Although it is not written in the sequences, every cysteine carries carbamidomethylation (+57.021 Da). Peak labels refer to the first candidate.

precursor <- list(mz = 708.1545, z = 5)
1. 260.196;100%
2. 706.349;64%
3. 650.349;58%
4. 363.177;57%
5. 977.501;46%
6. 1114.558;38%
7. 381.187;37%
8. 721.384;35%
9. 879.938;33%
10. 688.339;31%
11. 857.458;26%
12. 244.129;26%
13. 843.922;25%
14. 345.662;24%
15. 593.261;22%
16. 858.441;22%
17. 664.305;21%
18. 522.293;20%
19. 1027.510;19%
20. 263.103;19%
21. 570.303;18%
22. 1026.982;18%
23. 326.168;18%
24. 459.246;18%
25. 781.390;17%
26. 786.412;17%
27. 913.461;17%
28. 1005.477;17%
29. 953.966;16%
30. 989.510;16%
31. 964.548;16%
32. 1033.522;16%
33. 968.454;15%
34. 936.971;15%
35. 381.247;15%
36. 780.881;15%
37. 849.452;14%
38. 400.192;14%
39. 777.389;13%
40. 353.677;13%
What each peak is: y2+ +LK at 260.196 | y4+ +FD at 522.293 | y6+ +GA at 650.349 | y7+ +A at 721.384 | y8+ +Q at 849.452 | y10+ +GA at 977.501 | y11+ +H at 1114.558 | y14++ +M(ox)LW at 780.881 | b2+ +DK at 244.129 | b3+ +H at 381.187 | b5+ +PD at 593.261 | b6+ +L at 706.349 | b6++ at 353.677 | b16++ at 879.938 | b3-H2O+ at 363.177 | b6-H2O+ at 688.339 | internal FD at 263.103 | internal PDL at 326.168 | internal PLAV at 381.247
Possible peptides:
1. DKHPDLPLAVYHVSGEFAM(ox)LWHGAQAGAFDLK (0.90)
Formula: C163H238N42O45S
Calculated mass: 3535.7347 Da
Precursor error: +0.4 ppm
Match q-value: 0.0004
Organism: Homo sapiens
Order not shown by the fragments: D1-K2, P4-D5, P7-E16, F17-A18, M19-W21, G23-A24, G27-A28, F29-D30, L31-K32

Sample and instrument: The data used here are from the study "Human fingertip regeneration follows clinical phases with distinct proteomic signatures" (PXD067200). Species: Homo sapiens. Conditions of this sample: material: wound fluid; clinical group: fingertip amputation wound; treatment: silicone finger cap. Enzyme used for proteolysis: trypsin. Acquired on Q Exactive HF.